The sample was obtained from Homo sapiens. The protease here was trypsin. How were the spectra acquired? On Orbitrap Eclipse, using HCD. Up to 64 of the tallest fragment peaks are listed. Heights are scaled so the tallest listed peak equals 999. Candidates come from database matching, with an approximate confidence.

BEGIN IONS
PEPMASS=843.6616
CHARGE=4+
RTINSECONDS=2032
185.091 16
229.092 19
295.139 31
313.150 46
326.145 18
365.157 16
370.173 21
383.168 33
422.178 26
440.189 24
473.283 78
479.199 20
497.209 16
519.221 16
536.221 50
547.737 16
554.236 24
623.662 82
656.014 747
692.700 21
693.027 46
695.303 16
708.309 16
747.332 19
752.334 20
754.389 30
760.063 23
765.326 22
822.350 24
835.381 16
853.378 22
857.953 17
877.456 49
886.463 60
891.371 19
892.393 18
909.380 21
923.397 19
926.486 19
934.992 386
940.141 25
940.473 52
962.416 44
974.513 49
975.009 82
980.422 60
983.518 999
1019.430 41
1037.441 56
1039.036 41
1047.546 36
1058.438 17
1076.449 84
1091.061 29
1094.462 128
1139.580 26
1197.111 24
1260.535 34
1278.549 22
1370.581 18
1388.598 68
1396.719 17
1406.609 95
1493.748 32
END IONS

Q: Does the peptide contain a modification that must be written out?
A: No, none to report.

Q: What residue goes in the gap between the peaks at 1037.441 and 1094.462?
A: Gap of 57.021 observed, consistent with residue mass 57.021 for glycine (G).

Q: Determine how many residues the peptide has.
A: A total of 40 residues.

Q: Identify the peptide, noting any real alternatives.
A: GGGGPGGGGPGGGSAGGPSQPPGGGGPGIRKDAFADAVQR
Posterior probability: 99%
Also possible: n/a

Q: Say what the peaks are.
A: 983.518 -> y20^2, 656.014 -> y20^3, 934.992 -> y19^2, 1094.462 -> b17, 1406.609 -> b20, 1076.449 -> b17-H2O, 623.662 -> y19^3, 975.009 -> y20-NH3^2, 473.283 -> y4, 1388.598 -> b20-H2O, 980.422 -> b15, 886.463 -> y18^2, 1037.441 -> b16, 940.473 -> y31^3 iso1, 536.221 -> b9-H2O, 877.456 -> y8, 974.513 -> y20-H2O^2, 313.150 -> internal PSQ, 962.416 -> b15-H2O, 1039.036 -> y21-NH3^2, 1019.430 -> b16-H2O, 1047.546 -> y21^2, 1260.535 -> b19-H2O, 383.168 -> b6, 295.139 -> internal PSQ-H2O, 1091.061 -> y22^2, 422.178 -> b7-H2O, 1139.580 -> y23^2, 940.141 -> y31^3, 554.236 -> b9, 440.189 -> b7, 822.350 -> b13, 760.063 -> y23^3, 1278.549 -> b19, 765.326 -> b12, 909.380 -> b14, 370.173 -> internal GPSQ, 479.199 -> b8-H2O, 229.092 -> b4, 891.371 -> b14-H2O, 326.145 -> b5, 857.953 -> y17^2, 365.157 -> b6-H2O, 497.209 -> b8, 185.091 -> internal PS, 708.309 -> b11

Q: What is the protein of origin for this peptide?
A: Far upstream element-binding protein 2 (KHSRP, Q92945), residues 41 to 80.

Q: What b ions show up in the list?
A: b4, b5, b6, b7, b8, b9, b11, b12, b13, b14, b15, b16, b17, b19 and b20.

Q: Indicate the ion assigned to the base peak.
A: m/z 983.518 is y20^2: the last 20 residues (PPGGGGPGIRKDAFADAVQR), charge 2+.